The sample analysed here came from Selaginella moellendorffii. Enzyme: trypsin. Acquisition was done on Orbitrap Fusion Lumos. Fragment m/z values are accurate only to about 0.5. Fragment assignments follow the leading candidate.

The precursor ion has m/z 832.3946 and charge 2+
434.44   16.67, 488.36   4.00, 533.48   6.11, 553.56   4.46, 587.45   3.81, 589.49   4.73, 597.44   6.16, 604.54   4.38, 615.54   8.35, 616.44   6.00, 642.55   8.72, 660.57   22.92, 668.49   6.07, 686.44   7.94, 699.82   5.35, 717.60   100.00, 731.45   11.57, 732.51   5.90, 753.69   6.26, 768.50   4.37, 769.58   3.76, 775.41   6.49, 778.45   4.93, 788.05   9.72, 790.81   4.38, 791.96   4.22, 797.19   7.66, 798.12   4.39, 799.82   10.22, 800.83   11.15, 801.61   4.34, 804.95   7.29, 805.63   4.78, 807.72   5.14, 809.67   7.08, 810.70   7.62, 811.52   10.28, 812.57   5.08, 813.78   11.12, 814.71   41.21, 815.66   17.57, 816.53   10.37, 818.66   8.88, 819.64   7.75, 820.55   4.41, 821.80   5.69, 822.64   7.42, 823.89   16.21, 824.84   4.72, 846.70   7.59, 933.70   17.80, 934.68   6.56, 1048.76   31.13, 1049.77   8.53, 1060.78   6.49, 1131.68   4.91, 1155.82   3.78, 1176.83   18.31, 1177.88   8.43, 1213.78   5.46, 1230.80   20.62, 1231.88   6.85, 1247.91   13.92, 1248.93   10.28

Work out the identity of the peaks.
y4 = 434.44, y5 +V = 533.48, y6 +A = 604.54, y8 +NQ = 846.70, y9 +S = 933.70, y10 +D = 1048.76, y11 +Q = 1176.83, y12 +A = 1247.91, y14^2 +EE = 753.69, b5 = 488.36, b7 +QD = 731.45, b8 +S = 818.66, b10 +NQ = 1060.78, b11 +A = 1131.68, y12-H2O^2 = 615.54, b12-NH3 = 1213.78, b12 or y12-NH3 = 1230.80, y9 13C = 934.68, y10 13C = 1049.77, y11 13C = 1177.88, y12 13C = 1248.93

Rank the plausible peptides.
{"TGEEAQDSNQAVSSLK": 0.99}

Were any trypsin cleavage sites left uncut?
Missed sites: 0.

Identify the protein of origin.
Membrane protein of ER body-like protein (SELMODRAFT_445146, D8SG50), residues 592 to 607; number of other genes with the same peptide: 1.

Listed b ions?
b5, b7, b8, b10 and b11.